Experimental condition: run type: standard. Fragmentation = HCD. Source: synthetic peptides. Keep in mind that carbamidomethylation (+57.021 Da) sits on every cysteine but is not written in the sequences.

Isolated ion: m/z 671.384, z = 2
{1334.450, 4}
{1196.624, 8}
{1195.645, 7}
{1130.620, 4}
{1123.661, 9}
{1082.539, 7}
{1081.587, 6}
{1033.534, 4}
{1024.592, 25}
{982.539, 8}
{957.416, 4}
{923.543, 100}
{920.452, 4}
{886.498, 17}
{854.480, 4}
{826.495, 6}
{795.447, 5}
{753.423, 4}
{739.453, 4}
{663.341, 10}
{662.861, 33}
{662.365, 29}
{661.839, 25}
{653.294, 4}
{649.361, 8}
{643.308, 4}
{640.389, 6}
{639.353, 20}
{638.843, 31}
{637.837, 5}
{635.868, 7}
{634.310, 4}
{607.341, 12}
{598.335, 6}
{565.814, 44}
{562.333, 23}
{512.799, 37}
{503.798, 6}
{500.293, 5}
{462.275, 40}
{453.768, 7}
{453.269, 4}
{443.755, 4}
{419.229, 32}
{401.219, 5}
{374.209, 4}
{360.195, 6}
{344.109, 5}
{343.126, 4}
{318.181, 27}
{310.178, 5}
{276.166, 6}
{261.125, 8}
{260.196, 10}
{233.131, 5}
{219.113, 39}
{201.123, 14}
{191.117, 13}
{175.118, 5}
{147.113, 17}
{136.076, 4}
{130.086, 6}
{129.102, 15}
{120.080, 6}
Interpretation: AFVTPSVLRSHK (0.99)
Modified residues: none | Chemical formula: C61H100N18O16 | Calculated monoisotopic mass: 1340.7565 Da | Observed mass: 1340.753 Da
Interpreted peaks: {"120.080": "immonium F", "129.102": "y1-H2O", "130.086": "y1-NH3", "147.113": "y1", "191.117": "a2", "201.123": "VT internal", "219.113": "b2", "318.181": "b3", "401.219": "b4-H2O", "419.229": "b4", "453.269": "y8-H2O++", "462.275": "y8++", "503.798": "y9-H2O++", "512.799": "y9++", "562.333": "y10++", "598.335": "b11++", "635.868": "y11++", "640.389": "y5", "739.453": "y6", "826.495": "y7", "923.543": "y8", "1024.592": "y9", "1123.661": "y10"}